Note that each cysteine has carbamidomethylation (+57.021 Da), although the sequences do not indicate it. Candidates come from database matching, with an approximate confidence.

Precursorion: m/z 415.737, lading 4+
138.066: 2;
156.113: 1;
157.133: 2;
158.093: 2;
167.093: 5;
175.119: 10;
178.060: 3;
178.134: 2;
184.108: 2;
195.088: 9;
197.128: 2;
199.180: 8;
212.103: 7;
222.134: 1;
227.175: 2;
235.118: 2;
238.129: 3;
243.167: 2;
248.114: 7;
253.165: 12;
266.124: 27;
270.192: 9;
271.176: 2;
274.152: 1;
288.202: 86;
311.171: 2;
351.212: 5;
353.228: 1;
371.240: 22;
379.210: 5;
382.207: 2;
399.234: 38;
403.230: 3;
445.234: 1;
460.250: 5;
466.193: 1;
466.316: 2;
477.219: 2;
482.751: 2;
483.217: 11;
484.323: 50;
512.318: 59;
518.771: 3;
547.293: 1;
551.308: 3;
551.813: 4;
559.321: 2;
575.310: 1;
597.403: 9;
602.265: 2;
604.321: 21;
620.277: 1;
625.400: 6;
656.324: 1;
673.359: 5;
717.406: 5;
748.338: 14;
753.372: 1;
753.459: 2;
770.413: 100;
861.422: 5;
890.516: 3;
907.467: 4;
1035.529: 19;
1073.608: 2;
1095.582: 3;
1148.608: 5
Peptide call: LREILAGHPNVGDIR
ID confidence: secure, 99%
Other contenders: none close
Molecular formula: C72H122N24O21; Theoretical neutral mass: 1658.9216 Da; Intensity explained: 84%; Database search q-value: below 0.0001; Source protein: Aminotransferase (SMACR_01849, A0A8S9A0N3); Location: 362-376; Species: Sordaria macrospora
Annotated peaks:
y1 175.119
y2 288.202
y3 403.230
y4 460.250
y5 559.321
y6 673.359
y7 770.413
y8 907.467
y9^2 482.751
y10 1035.529
y11 1148.608
b2 270.192
b3 399.234
b4 512.318
b5 625.400
b7 753.459
b8 890.516
b10^2 551.308
y1-NH3 158.093
y2-NH3 271.176
y8-H2O^2 445.234
b2-NH3 253.165
b3-NH3 382.207
a3 371.240
a4 484.323
a5 597.403
internal GH-CO 167.093
internal PN-CO 184.108
internal GH 195.088
internal IL-CO 199.180
internal PN 212.103
internal IL 227.175
internal HP 235.118
internal AGH 266.124
internal PNV 311.171
internal LAGH 379.210
internal PNVGD 483.217

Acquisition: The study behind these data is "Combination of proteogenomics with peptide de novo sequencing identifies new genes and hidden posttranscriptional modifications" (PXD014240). The sample was taken from Sordaria macrospora. The sample: strain: R19027 (wild type); genotype: wild type; genome: PRJNA391581; material: mycelium; time: 7 days; medium: BMM liquid medium; method: trypsin digestion, pH 8. Proteins were digested with trypsin.